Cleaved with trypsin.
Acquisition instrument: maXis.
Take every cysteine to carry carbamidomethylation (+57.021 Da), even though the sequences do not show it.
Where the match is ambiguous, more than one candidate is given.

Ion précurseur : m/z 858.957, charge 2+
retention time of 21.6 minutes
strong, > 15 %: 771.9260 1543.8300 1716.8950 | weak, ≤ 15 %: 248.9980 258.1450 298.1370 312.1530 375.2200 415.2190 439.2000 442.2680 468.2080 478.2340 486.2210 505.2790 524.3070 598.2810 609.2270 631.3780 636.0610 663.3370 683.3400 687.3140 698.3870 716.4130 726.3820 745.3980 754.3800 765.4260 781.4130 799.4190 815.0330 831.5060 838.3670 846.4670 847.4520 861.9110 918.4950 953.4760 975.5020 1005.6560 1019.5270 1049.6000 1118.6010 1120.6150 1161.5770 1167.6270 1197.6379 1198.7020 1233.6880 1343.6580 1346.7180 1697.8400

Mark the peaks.
y3 +VEK 375.2200
y5 +QK 631.3780
y7 +TD 847.4520
y8 +A 918.4950
y9 +T 1019.5270
y10 +V 1118.6010
y12 +DL 1346.7180
y14 2+ +PV 771.9260
b5 486.2210
b8 +LVT 799.4190
y2-H2O 258.1450
b5-H2O 468.2080
b8-H2O 781.4130
b10-H2O 953.4760
b13-NH3 2+ 663.3370
p 1716.8950
internal-PVD 312.1530
internal-PVDLV 524.3070

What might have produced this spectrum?
SSPVDLVTATDQKVEK (99%)

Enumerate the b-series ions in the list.
b5 and b8.

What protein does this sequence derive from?
Inositol monophosphatase 1 (IMPA1, P29218), residues 37 to 52.

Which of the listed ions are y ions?
y3, y5, y7, y8, y9, y10, y12 and y14.

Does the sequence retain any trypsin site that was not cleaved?
Cleavage was missed after K13, for a total of 1.